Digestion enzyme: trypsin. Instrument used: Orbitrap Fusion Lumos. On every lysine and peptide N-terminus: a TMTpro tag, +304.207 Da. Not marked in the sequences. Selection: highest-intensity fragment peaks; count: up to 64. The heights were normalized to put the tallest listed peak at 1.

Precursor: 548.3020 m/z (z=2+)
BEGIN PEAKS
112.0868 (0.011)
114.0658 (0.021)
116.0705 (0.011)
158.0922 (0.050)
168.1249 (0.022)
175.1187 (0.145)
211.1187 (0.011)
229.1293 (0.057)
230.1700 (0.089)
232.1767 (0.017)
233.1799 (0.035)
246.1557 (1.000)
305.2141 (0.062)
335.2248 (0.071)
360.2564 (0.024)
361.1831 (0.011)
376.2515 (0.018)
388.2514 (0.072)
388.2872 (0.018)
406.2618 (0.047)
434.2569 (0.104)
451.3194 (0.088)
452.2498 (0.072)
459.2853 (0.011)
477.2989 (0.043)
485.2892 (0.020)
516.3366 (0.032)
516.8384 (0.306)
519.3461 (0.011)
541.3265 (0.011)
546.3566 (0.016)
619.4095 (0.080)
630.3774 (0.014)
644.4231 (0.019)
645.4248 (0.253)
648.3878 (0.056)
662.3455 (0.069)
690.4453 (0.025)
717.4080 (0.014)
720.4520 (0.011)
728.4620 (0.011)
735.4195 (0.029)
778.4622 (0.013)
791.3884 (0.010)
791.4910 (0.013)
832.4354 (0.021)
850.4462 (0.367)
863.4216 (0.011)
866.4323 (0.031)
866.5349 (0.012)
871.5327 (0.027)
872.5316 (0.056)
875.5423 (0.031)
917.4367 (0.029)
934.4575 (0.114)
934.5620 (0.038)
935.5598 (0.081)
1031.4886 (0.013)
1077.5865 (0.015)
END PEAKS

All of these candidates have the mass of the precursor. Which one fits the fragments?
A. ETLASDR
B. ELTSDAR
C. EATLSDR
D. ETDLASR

B. Matched b and y ions by option: 4 for A, 8 for B, 3 for C and 3 for D.

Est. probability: 0.95
Fragment annotation:
112.0868 → immonium R-NH3
158.0922 → y1-NH3
175.1187 → y1
229.1293 → y2-NH3
246.1557 → y2
305.2141 → whole tag
361.1831 → y3
406.2618 → a1
434.2569 → b1
519.3461 → a2
630.3774 → b3-H2O
648.3878 → b3
662.3455 → y6
717.4080 → b4-H2O
735.4195 → b4
832.4354 → b5-H2O
850.4462 → b5